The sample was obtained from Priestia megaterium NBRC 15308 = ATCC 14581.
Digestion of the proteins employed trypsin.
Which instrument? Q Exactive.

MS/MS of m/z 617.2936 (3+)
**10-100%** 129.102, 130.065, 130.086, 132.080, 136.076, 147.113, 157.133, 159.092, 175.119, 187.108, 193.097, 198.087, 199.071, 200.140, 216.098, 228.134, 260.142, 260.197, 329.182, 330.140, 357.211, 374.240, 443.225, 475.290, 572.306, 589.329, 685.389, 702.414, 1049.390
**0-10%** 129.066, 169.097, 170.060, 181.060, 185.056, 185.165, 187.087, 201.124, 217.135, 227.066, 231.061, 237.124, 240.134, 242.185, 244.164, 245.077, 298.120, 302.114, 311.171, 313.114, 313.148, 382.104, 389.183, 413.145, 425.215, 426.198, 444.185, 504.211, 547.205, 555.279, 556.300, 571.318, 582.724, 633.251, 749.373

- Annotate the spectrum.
  129.102: y1-H2O
130.086: y1-NH3
147.113: y1
159.092: imm. W
198.087: NT-H2O internal
200.140: IN-CO internal
216.098: NT internal
227.066: ED-H2O internal
228.134: IN internal
231.061: DD internal
242.185: y2-H2O
245.077: ED internal
260.142: b2
260.197: y2
302.114: WD internal
311.171: INT-H2O internal
329.182: INT internal
330.140: NTN internal
357.211: y3-NH3
374.240: y3
389.183: b3
443.225: INTN internal
475.290: y4
504.211: b4
571.318: y5-H2O
572.306: y5-NH3
589.329: y5
633.251: b5
685.389: y6-NH3
702.414: y6
1049.390: b8

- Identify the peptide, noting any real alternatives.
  {"MKEDEWDDVINTNLK": "99%"}